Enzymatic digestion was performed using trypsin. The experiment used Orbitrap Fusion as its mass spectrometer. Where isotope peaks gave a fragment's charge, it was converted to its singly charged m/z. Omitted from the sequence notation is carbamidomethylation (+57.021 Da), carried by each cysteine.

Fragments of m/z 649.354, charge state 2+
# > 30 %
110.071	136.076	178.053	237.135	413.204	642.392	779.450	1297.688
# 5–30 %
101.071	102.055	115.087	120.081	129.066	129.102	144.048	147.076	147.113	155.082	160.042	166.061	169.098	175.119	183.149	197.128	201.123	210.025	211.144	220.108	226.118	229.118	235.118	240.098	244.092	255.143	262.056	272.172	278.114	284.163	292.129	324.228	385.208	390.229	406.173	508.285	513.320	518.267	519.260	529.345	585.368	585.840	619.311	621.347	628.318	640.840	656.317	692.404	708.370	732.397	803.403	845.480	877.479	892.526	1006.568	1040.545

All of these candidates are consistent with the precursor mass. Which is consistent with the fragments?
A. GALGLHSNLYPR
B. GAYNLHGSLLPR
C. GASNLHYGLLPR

Candidate B.

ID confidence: 99%
Labelled peaks: a2 at 101.071 | imm(H) at 110.071 | b2 at 129.066 | imm(Y) at 136.076 | y1 at 175.119 | internal LP-CO at 183.149 | internal SL at 201.123 | internal LP at 211.144 | y2-NH3 at 255.143 | y2 at 272.172 | internal YN at 278.114 | b3 at 292.129 | internal LLP at 324.228 | y7++ at 390.229 | b4 at 406.173 | b5 at 519.260 | y5 at 585.368 | a6 at 628.318 | precursor-NH3++ at 640.840 | y6 at 642.392 | b6 at 656.317 | y7 at 779.450 | y8 at 892.526 | y9 at 1006.568